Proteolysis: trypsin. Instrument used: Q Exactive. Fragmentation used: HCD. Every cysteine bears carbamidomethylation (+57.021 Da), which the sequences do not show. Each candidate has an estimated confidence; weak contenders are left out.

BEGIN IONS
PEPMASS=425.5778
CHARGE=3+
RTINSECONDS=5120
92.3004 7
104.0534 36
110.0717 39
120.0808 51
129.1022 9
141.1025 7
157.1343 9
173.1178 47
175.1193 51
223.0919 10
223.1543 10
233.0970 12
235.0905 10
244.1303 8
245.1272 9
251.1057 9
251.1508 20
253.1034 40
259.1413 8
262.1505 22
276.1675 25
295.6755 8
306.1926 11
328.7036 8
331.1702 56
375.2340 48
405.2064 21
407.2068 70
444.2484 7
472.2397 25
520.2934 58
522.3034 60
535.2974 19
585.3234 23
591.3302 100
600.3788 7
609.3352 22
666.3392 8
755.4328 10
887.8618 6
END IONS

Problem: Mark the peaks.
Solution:
ion	m/z
immonium M	104.0534
y1	175.1193
int MT	233.0970
int DK	244.1303
y2-17	259.1413
y2	276.1675
y3	407.2068
a4	444.2484
b4	472.2397
y4	520.2934
b5	585.3234
y5	591.3302
b7	755.4328

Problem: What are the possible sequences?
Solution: LDKDIVALMTR
ID confidence: firm
Likely co-fragmented peptide: GLHLNMSFISR (3+, m/z 425.56): y2 262.1505, y3 375.2340, y4 522.3034, b5 535.2974, y5 609.3352, b6 666.3392